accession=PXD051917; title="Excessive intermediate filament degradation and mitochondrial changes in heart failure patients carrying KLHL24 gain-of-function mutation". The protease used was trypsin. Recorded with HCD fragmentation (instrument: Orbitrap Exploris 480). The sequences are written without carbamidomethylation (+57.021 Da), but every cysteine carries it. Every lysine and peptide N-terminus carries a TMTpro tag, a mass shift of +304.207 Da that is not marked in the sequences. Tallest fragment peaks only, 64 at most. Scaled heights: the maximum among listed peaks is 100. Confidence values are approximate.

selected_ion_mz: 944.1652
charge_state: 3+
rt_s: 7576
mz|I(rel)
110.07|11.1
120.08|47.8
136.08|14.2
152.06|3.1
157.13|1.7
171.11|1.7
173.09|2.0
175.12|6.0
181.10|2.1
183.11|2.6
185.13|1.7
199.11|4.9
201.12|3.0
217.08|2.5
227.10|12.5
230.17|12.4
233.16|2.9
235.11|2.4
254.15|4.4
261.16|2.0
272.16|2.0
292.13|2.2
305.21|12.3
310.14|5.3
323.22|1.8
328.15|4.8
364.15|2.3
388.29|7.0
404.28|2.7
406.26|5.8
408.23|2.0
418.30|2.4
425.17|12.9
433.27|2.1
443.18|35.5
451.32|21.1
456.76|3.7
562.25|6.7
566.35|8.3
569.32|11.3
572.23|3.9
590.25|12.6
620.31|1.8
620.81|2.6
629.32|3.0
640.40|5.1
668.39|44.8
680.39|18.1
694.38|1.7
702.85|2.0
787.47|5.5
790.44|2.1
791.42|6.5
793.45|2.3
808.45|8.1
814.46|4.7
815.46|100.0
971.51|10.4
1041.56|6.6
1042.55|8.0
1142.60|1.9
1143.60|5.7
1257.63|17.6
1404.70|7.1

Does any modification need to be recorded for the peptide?
Negative.

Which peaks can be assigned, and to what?
y1 +K at 451.32; y2 +D at 566.35; y3 +N at 680.39; y4 +Q at 808.45; y5 +Y at 971.51; y6 +A at 1042.55; y7 +T at 1143.60; b1 +T at 406.26; b2 +Y at 569.32; b3 +V at 668.39; b4 +F at 815.46; b6 +PE at 1041.56; b7 +T at 1142.60; b8 +D at 1257.63; b9 +F at 1404.70; y4-H2O at 790.44; y4-NH3 at 791.42; a3 at 640.40; a4 at 787.47; int. IA-CO at 157.13; int. AV at 171.11; int. TA at 173.09; int. VT-H2O at 183.11; int. IA at 185.13; int. PE-CO at 199.11; int. VT at 201.12; int. TD at 217.08; int. PE at 227.10; int. FI-CO at 233.16; int. AY at 235.11; int. AVT-H2O at 254.15; int. FI at 261.16; int. AVT at 272.16; int. YQ at 292.13; int. PET-H2O at 310.14; int. PET at 328.15; int. TDF at 364.15; int. PETD at 443.18; int. PETDF at 590.25; immonium F at 120.08; immonium Y at 136.08; cleaved tag at 305.21

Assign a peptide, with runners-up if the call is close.
TYVFPETDFIAVTAYQNDK
Est. probability: 99%

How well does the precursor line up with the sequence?
Calculated m/z: 944.1647; error: +0.6 ppm.

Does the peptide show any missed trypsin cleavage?
No, none.